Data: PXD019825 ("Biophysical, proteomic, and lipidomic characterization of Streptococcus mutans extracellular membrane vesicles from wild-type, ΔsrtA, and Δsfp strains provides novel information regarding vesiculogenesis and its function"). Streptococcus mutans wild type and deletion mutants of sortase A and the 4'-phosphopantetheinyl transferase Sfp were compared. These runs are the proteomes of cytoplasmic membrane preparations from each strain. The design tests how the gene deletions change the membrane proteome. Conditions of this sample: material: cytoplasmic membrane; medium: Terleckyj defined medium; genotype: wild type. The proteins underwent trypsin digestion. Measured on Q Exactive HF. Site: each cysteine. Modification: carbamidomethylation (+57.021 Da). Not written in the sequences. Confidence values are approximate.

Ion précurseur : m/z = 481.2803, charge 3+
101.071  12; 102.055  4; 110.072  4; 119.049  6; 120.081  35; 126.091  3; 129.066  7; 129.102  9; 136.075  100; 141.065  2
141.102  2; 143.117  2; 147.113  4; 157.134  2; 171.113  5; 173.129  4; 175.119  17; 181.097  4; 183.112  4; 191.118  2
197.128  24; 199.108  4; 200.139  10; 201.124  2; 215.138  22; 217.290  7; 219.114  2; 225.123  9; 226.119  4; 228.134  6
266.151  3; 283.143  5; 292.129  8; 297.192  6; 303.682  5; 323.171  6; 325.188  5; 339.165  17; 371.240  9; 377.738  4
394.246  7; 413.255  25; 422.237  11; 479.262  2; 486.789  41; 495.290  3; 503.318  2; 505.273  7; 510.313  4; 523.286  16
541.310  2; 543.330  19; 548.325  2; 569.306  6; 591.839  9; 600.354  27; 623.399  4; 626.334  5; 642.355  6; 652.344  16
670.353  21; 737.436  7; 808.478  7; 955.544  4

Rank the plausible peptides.
ELNLFANIRPVR
Posterior probability: 0.99
Close rivals: nothing close

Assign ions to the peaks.
a1 at 102.055, immonium F at 120.081, y1 at 175.119, FA-28 internal at 191.118, PV internal at 197.128, LN-28 internal at 200.139, a2 at 215.138, FA internal at 219.114, b2-18 at 225.123, LN internal at 228.134, b3-18 at 339.165, y3 at 371.240, y6^2 at 377.738, y7^2 at 413.255, y8^2 at 486.789, y4-17 at 510.313, y9^2 at 543.330, y10-17^2 at 591.839, y10^2 at 600.354, y5-17 at 623.399, b6-18 at 670.353, y6-17 at 737.436, y7-17 at 808.478, y8-17 at 955.544

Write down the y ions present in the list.
y1, y3, y6, y7, y8, y9 and y10.

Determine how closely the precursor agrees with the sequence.
Referenced to the computed m/z of 481.2807, the error is -0.7 ppm.